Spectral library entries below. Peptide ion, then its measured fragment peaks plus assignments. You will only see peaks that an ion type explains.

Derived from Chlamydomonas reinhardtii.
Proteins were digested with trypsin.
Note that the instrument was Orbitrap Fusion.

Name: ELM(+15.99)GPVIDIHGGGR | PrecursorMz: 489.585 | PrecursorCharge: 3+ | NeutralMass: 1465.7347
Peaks
110.071 [22] imm. H
155.081 [23] internal GP
169.133 [23] internal PV-CO
197.128 [27] internal PV
215.139 [68] a2
242.124 [48] y5++
254.150 [28] internal GPV
298.666 [46] y6++
346.183 [100] y4
356.180 [27] y7++
372.158 [28] b3-H2O
412.722 [56] y8++
423.198 [39] internal DIHG
483.241 [54] y5
510.783 [42] y10++
539.293 [96] y11++
580.811 [24] y12-CH4SO++
596.326 [59] y6
612.810 [23] y12++
711.355 [73] y7
824.437 [62] y8
923.507 [19] y9
Confidence: 99%

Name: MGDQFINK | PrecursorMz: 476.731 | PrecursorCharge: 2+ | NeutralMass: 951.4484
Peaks
104.053 [35] imm. M
120.081 [21] imm. F
129.102 [87] y1-H2O
130.086 [25] y1-NH3
147.113 [28] y1
261.155 [88] y2
304.095 [20] b3
374.239 [51] y3
448.182 [46] internal GDQF
521.308 [42] y4
649.366 [38] y5
764.393 [60] y6
821.414 [100] y7
Confidence: 99%

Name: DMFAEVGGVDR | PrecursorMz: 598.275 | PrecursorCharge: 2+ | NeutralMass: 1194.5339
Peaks
120.081 [40] imm. F
175.119 [19] y1
191.118 [13] internal FA-CO
201.087 [4] internal AE
214.119 [4] internal VGG
219.080 [73] a2
219.113 [17] internal FA
247.075 [45] b2
251.121 [2] internal MF-CO
272.124 [2] internal GVD
273.119 [5] y2-NH3
279.116 [3] internal MF
290.146 [6] y2
348.155 [16] internal FAE
350.153 [2] internal MFA
376.133 [3] b3-H2O
389.214 [2] y3
394.143 [34] b3
446.235 [19] y4
447.223 [3] internal FAEV
465.180 [10] b4
466.236 [2] y9-H2O++
475.241 [6] y9++
486.231 [4] y5-NH3
503.257 [100] y5
566.227 [4] a5
576.210 [2] b5-H2O
585.299 [2] y6-NH3
589.269 [3] prec-H2O++
594.221 [8] b5
602.325 [69] y6
693.291 [3] b6
713.357 [9] y7-H2O
731.368 [80] y7
802.405 [90] y8
949.473 [56] y9
Confidence: 99%

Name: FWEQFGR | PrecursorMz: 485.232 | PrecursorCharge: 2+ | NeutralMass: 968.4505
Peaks
120.081 [32] imm. F
158.092 [5] y1-NH3
159.092 [10] imm. W
276.134 [4] internal QF
306.160 [35] a2
334.155 [24] b2
362.183 [5] y3-NH3
379.208 [8] y3
507.268 [28] y4
618.300 [10] y5-H2O
636.310 [100] y5
822.389 [20] y6
Confidence: 99%

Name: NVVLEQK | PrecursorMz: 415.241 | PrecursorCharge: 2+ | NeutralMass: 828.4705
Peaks
129.102 [8] y1-H2O
130.086 [5] y1-NH3
147.113 [8] y1
171.149 [3] internal VV-CO
185.165 [11] internal VL-CO
186.124 [100] a2
199.144 [2] internal VV
213.160 [7] internal VL
214.119 [19] b2
215.139 [2] internal LE-CO
240.098 [5] internal EQ-H2O
243.134 [4] internal LE
257.160 [11] y2-H2O
258.109 [5] internal EQ
258.145 [18] y2-NH3
275.171 [21] y2
313.187 [6] b3
342.202 [4] internal VLE
371.192 [5] internal LEQ
386.203 [24] y3-H2O
404.214 [12] y3
470.261 [2] internal VLEQ
500.272 [2] y4-NH3
517.298 [33] y4
616.366 [66] y5
715.434 [2] y6
Confidence: 99%